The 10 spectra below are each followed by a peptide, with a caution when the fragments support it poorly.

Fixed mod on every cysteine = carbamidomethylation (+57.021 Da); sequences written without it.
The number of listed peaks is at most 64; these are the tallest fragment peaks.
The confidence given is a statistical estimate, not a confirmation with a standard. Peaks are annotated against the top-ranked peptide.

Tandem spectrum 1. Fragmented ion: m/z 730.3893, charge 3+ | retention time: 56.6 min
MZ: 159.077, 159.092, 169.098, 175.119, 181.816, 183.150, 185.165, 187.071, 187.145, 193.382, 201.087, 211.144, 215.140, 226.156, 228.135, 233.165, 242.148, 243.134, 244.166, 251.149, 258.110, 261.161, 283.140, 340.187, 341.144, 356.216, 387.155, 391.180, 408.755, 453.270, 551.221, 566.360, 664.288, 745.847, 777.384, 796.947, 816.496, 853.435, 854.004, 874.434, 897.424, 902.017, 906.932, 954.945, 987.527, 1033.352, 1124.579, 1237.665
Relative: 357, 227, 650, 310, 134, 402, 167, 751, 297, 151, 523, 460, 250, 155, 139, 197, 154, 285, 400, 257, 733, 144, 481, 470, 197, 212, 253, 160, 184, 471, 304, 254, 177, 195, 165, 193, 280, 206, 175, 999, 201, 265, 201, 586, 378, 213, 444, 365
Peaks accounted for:
* 159.077 = a2
* 187.071 = b2
* 258.110 = b3
* 340.187 = int EPL
* 356.216 = int LEI
* 387.155 = b4
* 391.180 = y3
* 453.270 = int PLEI
* 551.221 = y4
* 566.360 = int PLEII
* 664.288 = y5
* 777.384 = y6
* 796.947 = y13++
* 874.434 = y7
* 902.017 = y15++
* 987.527 = y8
* 1124.579 = y9
* 1237.665 = y10
Assignment: ADAEPLEIILHLPLLCEDK (99%)
Formula: C98H161N23O31S | Precursor mass error: +0.5 ppm | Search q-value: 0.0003 | From protein: NHP2-like protein 1 (SNU13, P55769) | Peptide ends: one end was not made by the enzyme | Stretches of unproven order: A1-D2, P5-L6, E7-I9, E17-K19

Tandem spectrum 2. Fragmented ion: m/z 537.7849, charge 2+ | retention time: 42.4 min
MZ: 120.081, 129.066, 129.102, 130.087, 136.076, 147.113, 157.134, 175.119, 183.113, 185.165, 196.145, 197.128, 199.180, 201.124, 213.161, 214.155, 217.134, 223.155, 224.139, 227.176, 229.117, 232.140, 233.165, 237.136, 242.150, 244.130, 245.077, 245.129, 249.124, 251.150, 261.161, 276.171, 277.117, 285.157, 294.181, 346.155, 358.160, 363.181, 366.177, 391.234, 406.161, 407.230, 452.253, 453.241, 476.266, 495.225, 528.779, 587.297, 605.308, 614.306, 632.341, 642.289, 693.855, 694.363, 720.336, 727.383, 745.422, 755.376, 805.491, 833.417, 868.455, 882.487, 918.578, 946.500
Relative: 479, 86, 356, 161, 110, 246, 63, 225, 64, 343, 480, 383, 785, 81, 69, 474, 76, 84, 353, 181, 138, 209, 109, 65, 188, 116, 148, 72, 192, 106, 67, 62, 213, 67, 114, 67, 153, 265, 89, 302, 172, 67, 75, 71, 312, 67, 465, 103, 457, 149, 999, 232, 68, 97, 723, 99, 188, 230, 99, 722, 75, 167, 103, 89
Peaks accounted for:
* 175.119 = y1
* 214.155 = a2
* 224.139 = b2-H2O
* 232.140 = y2
* 242.150 = b2
* 346.155 = y3-NH3
* 358.160 = int LDE
* 363.181 = y3
* 452.253 = b4-H2O
* 476.266 = y4
* 528.779 = prec-H2O++
* 587.297 = y5-H2O
* 605.308 = y5
* 720.336 = y6
* 833.417 = y7
* 946.500 = y8
Assignment: QLLDELMGR (99%)
Formula: C45H79N13O15S | Precursor mass error: +1.2 ppm | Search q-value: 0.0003 | From protein: Luc7-like protein 3 (LUC7L3, O95232) | Peptide ends: one end was not made by the enzyme | Stretches of unproven order: none

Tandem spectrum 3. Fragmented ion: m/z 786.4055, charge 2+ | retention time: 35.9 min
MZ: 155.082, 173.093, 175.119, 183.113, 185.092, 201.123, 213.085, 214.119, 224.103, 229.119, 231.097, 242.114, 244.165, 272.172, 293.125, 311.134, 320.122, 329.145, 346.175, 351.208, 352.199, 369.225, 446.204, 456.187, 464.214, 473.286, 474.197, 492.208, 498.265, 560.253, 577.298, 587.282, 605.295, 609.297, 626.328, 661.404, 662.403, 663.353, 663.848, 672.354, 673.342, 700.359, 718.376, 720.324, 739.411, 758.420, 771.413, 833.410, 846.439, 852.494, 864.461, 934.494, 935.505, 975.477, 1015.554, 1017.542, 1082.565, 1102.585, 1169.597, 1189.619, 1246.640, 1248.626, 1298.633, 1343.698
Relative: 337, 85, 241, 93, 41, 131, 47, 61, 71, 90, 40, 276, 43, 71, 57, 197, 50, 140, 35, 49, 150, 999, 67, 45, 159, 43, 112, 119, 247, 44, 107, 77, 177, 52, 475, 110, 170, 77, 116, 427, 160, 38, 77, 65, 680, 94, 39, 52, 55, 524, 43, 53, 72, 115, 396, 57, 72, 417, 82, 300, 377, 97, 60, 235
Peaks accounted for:
* 155.082 = int PG
* 175.119 = y1
* 185.092 = int DP-CO
* 201.123 = a2
* 213.085 = int DP
* 224.103 = int PGS-H2O
* 229.119 = b2
* 242.114 = int PGS
* 272.172 = y2
* 329.145 = int PGSS
* 352.199 = y3-NH3
* 369.225 = y3
* 492.208 = int PGSSY
* 498.265 = y4
* 605.295 = int PGSSYL
* 609.297 = y5-NH3
* 626.328 = y5
* 663.353 = y12-H2O++
* 663.848 = y12-NH3++
* 672.354 = y12++
* 720.324 = b7
* 739.411 = y6
* 833.410 = b8
* 852.494 = y7
* 1015.554 = y8
* 1102.585 = y9
* 1189.619 = y10
* 1246.640 = y11
* 1343.698 = y12
Assignment: LDPGSSYLLQEPPR (99%)
Formula: C70H110N18O23 | Precursor mass error: -1.7 ppm | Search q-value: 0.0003 | From protein: PRKC apoptosis WT1 regulator protein (PAWR, Q96IZ0) | Peptide ends: one end was not made by the enzyme | Stretches of unproven order: L1-D2

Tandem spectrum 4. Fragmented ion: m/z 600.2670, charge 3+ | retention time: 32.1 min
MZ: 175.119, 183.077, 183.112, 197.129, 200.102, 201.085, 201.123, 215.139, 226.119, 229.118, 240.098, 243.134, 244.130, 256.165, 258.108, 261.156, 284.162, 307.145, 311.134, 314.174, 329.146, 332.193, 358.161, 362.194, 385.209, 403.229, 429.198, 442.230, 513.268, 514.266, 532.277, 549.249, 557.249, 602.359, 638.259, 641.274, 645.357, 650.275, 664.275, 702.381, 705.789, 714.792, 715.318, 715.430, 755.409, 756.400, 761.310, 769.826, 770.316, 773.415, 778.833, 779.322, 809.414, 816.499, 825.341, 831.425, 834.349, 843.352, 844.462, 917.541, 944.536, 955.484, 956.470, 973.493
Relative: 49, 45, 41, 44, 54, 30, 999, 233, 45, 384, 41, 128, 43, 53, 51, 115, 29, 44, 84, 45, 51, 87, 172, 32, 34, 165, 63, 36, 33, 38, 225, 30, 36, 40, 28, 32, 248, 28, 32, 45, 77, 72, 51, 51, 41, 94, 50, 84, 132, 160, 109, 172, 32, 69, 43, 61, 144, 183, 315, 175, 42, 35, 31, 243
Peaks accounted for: no ion series assigned
Assignment: none found

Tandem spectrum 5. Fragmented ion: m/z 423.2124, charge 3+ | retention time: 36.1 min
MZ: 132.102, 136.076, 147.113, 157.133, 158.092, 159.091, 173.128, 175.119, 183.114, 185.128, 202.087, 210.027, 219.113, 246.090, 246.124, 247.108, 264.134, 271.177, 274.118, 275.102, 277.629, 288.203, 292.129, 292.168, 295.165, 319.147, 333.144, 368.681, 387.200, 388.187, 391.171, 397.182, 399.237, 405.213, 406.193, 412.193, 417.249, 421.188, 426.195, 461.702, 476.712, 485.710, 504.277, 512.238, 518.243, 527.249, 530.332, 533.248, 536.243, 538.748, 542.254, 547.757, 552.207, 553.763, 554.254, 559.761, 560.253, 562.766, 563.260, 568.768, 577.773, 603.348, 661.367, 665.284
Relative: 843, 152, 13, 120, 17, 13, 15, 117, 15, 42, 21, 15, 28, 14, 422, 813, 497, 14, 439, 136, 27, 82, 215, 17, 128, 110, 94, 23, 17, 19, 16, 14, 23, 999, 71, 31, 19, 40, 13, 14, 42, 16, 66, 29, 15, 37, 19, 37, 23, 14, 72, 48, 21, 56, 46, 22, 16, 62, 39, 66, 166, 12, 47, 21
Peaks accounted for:
* 157.133 = a2
* 158.092 = y1-NH3
* 175.119 = y1
* 185.128 = b2
* 271.177 = y2-NH3
* 288.203 = y2
* 399.237 = y3-H2O
* 417.249 = y3
* 421.188 = y7++
* 476.712 = y8-H2O++
* 485.710 = y8++
* 504.277 = y4
* 533.248 = y9-H2O++
* 542.254 = y9++
* 568.768 = y10-H2O++
* 577.773 = y10++
* 603.348 = y5
* 665.284 = b6
Assignment: LALEAEVSELR with a calcium ion in place of two protons (+37.947 Da) (unlocalised) (40%)

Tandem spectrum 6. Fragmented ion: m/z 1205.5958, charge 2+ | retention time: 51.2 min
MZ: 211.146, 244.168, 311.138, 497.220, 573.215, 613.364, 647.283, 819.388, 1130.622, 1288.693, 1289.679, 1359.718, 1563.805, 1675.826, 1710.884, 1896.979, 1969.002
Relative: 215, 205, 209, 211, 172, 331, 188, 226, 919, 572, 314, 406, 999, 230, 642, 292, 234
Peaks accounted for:
* 613.364 = y5
* 1130.622 = y10
* 1288.693 = y12
* 1359.718 = y13
* 1563.805 = y15
* 1710.884 = y16
* 1896.979 = y17
Assignment: GEQQAWFGFAGTPGYLSPEVLR (90%)
Formula: C112H160N28O32 | Precursor mass error: +0.7 ppm | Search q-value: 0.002 | Peptide ends: one end was not made by the enzyme | Stretches of unproven order: G1-A5, G8-F9, G11-T12, P13-S17, P18-R22

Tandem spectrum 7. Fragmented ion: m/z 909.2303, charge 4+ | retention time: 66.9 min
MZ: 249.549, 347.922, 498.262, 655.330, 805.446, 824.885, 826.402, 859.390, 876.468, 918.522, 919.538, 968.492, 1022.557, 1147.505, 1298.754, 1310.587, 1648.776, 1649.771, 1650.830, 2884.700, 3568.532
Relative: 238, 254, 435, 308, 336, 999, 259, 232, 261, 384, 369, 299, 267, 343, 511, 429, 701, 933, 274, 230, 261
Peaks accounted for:
* 655.330 = y5
* 805.446 = b7
* 824.885 = y13++
* 918.522 = b8
* 1147.505 = y9
* 1298.754 = b12
* 1310.587 = y10
* 1648.776 = y13
* 1649.771 = y13 isotope
Assignment: ARVAMLYLPLIGIIMETVPQLYDFTETHNQR picked at isotope +1 (60%)

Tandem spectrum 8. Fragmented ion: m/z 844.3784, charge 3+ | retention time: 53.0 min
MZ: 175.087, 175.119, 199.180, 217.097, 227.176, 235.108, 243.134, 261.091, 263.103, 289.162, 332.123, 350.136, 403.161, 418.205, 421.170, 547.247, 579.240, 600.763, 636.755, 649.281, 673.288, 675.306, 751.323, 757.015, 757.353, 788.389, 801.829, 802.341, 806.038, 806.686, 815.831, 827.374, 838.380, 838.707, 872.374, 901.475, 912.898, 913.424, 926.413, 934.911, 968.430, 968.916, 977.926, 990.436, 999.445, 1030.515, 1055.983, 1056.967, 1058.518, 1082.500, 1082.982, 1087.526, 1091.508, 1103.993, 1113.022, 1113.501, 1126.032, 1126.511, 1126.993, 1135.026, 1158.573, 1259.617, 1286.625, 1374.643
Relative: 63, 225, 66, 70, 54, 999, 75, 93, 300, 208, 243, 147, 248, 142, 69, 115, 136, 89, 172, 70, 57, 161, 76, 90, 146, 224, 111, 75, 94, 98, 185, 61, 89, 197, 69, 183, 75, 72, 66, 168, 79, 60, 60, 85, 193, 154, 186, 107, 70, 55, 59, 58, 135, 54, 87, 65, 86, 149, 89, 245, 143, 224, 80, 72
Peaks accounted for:
* 175.119 = y1
* 199.180 = int LL-CO
* 227.176 = int LL
* 235.108 = a2
* 243.134 = int LE
* 263.103 = b2
* 289.162 = y2
* 332.123 = b3-H2O
* 350.136 = b3
* 403.161 = b4-H2O
* 418.205 = y3
* 421.170 = b4
* 547.247 = y4
* 675.306 = y5
* 757.015 = y19+++
* 757.353 = y19+++ isotope
* 788.389 = y6
* 806.038 = y20+++
* 827.374 = y13++
* 838.380 = prec-H2O+++
* 838.707 = prec-NH3+++
* 901.475 = y7
* 926.413 = y15-NH3++
* 934.911 = y15++
* 990.436 = y16-H2O++
* 999.445 = y16++
* 1030.515 = y8
* 1055.983 = y17++
* 1082.500 = y18-H2O++
* 1082.982 = y18-NH3++
* 1091.508 = y18++
* 1126.511 = y19-NH3++
* 1135.026 = y19++
* 1158.573 = y9
* 1259.617 = y10
Assignment: DFSALESQLQDTQELLQEENR with a calcium ion in place of two protons (+37.947 Da); the site is not settled (90%)
From protein: Myosin-9 (MYH9, P35579)

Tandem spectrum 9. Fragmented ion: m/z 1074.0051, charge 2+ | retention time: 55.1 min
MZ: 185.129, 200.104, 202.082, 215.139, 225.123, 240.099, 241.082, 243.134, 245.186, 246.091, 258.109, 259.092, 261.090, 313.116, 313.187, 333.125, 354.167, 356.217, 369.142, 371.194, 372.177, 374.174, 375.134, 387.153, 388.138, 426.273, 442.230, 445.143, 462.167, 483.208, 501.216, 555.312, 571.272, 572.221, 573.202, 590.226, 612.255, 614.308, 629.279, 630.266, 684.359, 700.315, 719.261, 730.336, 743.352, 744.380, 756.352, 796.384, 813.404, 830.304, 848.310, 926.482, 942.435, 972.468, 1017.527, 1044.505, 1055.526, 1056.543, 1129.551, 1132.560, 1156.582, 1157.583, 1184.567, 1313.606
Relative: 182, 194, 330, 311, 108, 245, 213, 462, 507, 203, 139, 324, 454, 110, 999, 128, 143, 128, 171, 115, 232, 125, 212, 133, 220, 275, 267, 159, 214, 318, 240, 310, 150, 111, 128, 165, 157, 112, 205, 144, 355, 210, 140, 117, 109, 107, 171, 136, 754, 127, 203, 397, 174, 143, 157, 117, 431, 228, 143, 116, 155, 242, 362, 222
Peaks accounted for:
* 185.129 = b2
* 245.186 = y2
* 313.187 = b3
* 333.125 = int SNM
* 354.167 = int LEE-H2O
* 356.217 = y3-H2O
* 369.142 = int EEQ-H2O
* 371.194 = int QLE
* 372.177 = int LEE
* 374.174 = int MEL
* 375.134 = int NME
* 387.153 = int EEQ
* 388.138 = int EEE
* 426.273 = b4
* 442.230 = int AQLE
* 462.167 = int SNME
* 501.216 = int LEEE
* 555.312 = b5
* 684.359 = b6
* 813.404 = b7
* 926.482 = b8
* 1055.526 = b9
* 1156.582 = a10
* 1184.567 = b10
* 1313.606 = b11
Assignment: IAQLEEELEEEQSNMELL (99%)
Formula: C90H147N21O37S | Precursor mass error: -1.4 ppm | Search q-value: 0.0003 | From protein: Myosin-10 (MYH10, P35580) | Peptide ends: one end was not made by the enzyme | Stretches of unproven order: I1-A2, Q12-E16

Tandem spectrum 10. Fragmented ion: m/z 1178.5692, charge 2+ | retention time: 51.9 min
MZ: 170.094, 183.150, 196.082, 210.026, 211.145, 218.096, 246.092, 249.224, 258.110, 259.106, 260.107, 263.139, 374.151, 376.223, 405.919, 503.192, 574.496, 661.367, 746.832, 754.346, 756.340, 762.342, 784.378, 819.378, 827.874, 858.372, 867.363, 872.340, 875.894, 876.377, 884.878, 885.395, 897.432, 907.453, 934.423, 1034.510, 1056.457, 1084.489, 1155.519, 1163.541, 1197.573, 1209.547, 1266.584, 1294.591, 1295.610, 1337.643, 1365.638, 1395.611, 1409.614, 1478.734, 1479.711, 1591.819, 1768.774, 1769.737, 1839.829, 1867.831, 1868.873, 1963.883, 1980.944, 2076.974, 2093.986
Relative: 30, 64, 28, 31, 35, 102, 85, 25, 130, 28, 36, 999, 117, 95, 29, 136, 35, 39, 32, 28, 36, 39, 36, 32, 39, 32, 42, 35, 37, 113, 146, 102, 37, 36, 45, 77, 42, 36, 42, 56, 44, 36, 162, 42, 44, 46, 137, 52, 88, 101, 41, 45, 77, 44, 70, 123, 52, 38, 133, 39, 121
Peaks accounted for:
* 183.150 = int PI-CO
* 211.145 = int PI
* 218.096 = a2
* 246.092 = b2
* 258.110 = int QE
* 259.106 = int SNG
* 260.107 = int MQ
* 263.139 = y2
* 374.151 = b3
* 376.223 = y3
* 503.192 = b4
* 661.367 = int PIALHE
* 746.832 = b13-H2O++
* 784.378 = b7
* 875.894 = b16-H2O++
* 876.377 = b16-NH3++
* 884.878 = b16++
* 897.432 = b8
* 934.423 = b17++
* 1034.510 = b9
* 1163.541 = b10
* 1294.591 = b11
* 1409.614 = b12
* 1768.774 = b16
* 1839.829 = a17
* 1867.831 = b17
* 1963.883 = b18-NH3
* 1980.944 = b18
* 2076.974 = b19-NH3
* 2093.986 = b19
Assignment: NMQEPIALHEMDTSNGVLLPF (99%)
Formula: C103H162N26O33S2 | Precursor mass error: -0.0 ppm | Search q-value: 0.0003 | From protein: Coronin-1C (CORO1C, Q9ULV4) | Peptide ends: one end was not made by the enzyme | Stretches of unproven order: N1-M2, P5-A7, T13-G16, P20-F21

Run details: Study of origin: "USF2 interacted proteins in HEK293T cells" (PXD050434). The sample analysed here came from Homo sapiens. Digestion of the proteins employed trypsin. These are HCD spectra acquired on Orbitrap Exploris 240.